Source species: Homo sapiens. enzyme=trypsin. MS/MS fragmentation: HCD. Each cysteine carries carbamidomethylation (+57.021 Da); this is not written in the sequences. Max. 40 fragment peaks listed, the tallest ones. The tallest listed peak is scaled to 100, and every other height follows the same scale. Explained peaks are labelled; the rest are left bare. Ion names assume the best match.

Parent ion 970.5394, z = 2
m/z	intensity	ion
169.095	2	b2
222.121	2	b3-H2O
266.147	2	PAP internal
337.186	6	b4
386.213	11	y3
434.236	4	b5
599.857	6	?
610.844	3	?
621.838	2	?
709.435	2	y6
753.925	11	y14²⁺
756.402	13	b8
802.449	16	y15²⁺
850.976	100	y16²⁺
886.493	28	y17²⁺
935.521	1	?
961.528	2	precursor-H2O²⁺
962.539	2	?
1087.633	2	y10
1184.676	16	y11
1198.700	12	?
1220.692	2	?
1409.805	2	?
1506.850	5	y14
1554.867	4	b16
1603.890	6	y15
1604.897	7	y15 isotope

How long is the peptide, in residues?
A total of 19 residues.

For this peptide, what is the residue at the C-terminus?
Arginine, i.e. R.

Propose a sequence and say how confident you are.
- APAPPPPQPPPPSPLIPNR, probability 99%

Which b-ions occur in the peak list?
b2, b4, b5, b8 and b16.

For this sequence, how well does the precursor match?
Theoretical m/z 970.5413; mass error -1.9 ppm.